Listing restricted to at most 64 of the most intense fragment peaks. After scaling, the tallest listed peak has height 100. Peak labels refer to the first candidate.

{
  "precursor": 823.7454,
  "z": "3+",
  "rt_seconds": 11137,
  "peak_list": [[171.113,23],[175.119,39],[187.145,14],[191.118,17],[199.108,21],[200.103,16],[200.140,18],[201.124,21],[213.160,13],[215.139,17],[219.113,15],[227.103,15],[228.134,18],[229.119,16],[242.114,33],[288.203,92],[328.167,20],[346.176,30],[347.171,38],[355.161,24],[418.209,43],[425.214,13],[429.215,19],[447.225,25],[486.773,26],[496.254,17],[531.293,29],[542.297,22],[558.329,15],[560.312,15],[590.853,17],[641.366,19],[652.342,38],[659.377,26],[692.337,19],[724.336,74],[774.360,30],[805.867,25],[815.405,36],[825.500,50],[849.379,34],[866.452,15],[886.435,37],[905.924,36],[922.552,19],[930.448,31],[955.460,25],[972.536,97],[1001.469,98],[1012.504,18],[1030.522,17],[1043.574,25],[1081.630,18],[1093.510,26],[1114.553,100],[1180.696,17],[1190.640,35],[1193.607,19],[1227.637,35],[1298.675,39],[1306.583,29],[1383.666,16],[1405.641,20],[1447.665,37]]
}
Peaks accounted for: 175.119 is y1, 288.203 is y2, 774.360 is y6, 930.448 is y8, 1093.510 is y9, 1447.665 is y12, 724.336 is y12++, 805.867 is y13++, 849.379 is y14++, 905.924 is y15++, 955.460 is y16++, 199.108 is b2, 346.176 is b3, 447.225 is b4, 560.312 is b5, 659.377 is b6, 866.452 is y8-CH4SO, 1383.666 is y12-CH4SO, 692.337 is y12-CH4SO++, 328.167 is b3-H2O, 429.215 is b4-H2O, 542.297 is b5-H2O, 641.366 is b6-H2O, 171.113 is a2, 355.161 is int(PEQ), 558.329 is int(PFTLV)
Top candidate: TPFTLVISYPEQYGVSHM(ox)DIR - almost certain, 99%
PTMs: oxidation on M18
Calculated mass: 2468.2046 Da
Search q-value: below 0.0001
Observed mass: 2468.214 Da
Stretches of unproven order: T1-P2, P10-Q12, G14-V15, S16-D19

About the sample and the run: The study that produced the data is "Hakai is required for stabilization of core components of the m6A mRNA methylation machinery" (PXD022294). Sample origin: Drosophila melanogaster. Conditions of this sample: strain: S2R+; material: cells; genotype: control knockdown (lacZ dsRNA). Protease used: trypsin. Fragmentation: HCD; instrument: Q Exactive Plus.